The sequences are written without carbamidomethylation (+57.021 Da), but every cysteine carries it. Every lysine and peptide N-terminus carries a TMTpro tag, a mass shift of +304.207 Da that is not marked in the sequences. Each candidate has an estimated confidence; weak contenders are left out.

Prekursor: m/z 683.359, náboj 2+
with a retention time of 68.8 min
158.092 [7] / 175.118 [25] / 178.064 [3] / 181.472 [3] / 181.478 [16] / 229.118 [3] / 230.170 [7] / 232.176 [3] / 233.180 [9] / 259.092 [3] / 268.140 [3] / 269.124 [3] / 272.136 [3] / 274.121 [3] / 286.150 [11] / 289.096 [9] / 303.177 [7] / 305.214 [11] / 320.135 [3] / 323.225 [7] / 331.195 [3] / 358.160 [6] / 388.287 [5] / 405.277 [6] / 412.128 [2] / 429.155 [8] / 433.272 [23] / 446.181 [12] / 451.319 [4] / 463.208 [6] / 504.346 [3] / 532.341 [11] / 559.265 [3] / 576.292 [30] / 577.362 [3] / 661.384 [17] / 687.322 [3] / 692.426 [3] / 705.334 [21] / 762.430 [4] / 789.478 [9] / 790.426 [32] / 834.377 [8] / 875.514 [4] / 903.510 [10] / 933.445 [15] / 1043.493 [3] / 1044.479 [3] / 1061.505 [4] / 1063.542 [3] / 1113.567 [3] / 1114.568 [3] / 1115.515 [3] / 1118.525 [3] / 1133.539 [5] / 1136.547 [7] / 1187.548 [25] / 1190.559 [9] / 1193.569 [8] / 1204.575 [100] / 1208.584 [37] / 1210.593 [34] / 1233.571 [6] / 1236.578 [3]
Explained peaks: 175.118 y_1 +R; 303.177 y_2 +Q; 463.208 y_3 +C; 576.292 y_4 +L; 705.334 y_5 +E; 834.377 y_6 +E; 933.445 y_7 +V; 433.272 b_1 +Q; 532.341 b_2 +V; 661.384 b_3 +E; 790.426 b_4 +E; 903.510 b_5 +L; 1063.542 b_6 +C; 158.092 y_1-NH3; 286.150 y_2-NH3; 446.181 y_3-NH3; 559.265 y_4-NH3; 687.322 y_5-H2O; 405.277 a_1; 504.346 a_2; 762.430 a_4; 875.514 a_5; 358.160 internal VEE; 305.214 tag ion
Likeliest peptide: QVEELCQR
Confidence: very high, 99%
Not ruled out: n/a
Theoretical neutral mass: 1364.7043 Da
Backbone bonds with an ion: 7 of 7
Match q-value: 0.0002
Organism: Mus musculus
Neutral mass: 1364.703 Da
Order taken from the database: none

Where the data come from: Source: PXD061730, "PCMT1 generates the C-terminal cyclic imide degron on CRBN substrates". Organisms in this study: Homo sapiens and Mus musculus. Urea lysis, reduction and alkylation, methanol-chloroform precipitation, Lys-C/trypsin digestion, TMTpro 16-plex labelling, high-pH reverse-phase fractionation into 20 pooled fractions, LC-MS/MS on an Orbitrap Eclipse. Sample conditions: run type: fraction series; material: hippocampus; tmt channels: wild type and Crbn knockout mice (4 each); fraction: 10. Digestion enzyme: trypsin. Fragment spectra were generated by HCD and measured on Orbitrap Eclipse.